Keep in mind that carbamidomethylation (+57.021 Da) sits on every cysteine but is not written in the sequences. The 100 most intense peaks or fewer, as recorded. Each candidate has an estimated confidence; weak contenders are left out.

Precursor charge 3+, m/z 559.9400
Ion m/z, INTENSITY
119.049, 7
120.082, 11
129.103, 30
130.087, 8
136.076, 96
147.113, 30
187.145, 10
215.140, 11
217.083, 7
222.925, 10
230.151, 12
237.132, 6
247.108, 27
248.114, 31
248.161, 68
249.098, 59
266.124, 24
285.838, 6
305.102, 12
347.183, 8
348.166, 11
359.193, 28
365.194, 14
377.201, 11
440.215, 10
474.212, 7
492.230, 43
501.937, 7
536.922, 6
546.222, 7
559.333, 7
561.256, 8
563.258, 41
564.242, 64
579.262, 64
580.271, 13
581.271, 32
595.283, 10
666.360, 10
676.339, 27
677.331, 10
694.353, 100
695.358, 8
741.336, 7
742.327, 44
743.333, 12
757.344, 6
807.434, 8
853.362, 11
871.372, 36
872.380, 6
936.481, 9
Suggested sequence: QHVTDLLEYSN(+0.98)ETK
Confidence: 99%
Molecular formula: C72H112N18O28
Calculated mass: 1676.7893 Da
Precursor mass error: +5.3 ppm
Share of listed intensity explained: 84%
Backbone bonds with an ion: 11 of 13
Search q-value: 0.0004
Neutral mass: 1676.798 Da
Stretches of unproven order: Q1-H2, T4-D5
Ions assigned:
m/z 147.11: y1
m/z 248.16: y2
m/z 377.20: y3
m/z 492.23: y4
m/z 579.26: y5
m/z 742.33: y6
m/z 871.37: y7
m/z 266.12: b2
m/z 365.19: b3
m/z 581.27: b5
m/z 694.35: b6
m/z 807.43: b7
m/z 936.48: b8
m/z 129.10: y1-H2O
m/z 130.09: y1-NH3
m/z 230.15: y2-H2O
m/z 359.19: y3-H2O
m/z 853.36: y7-H2O
m/z 248.11: b2-H2O
m/z 249.10: b2-NH3
m/z 347.18: b3-H2O
m/z 348.17: b3-NH3
m/z 563.26: b5-H2O
m/z 564.24: b5-NH3
m/z 676.34: b6-H2O
m/z 677.33: b6-NH3
m/z 757.34: b13-H2O(2+)
m/z 666.36: a6
m/z 217.08: internal TD
m/z 136.08: Imm-Y
m/z 695.36: b6 13C
m/z 743.33: y6 13C
m/z 872.38: y7 13C

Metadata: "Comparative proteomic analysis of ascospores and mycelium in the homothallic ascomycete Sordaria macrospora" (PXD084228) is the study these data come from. The material is from Sordaria macrospora. The proteins underwent trypsin digestion. Fragmentation: HCD; instrument: Q Exactive HF.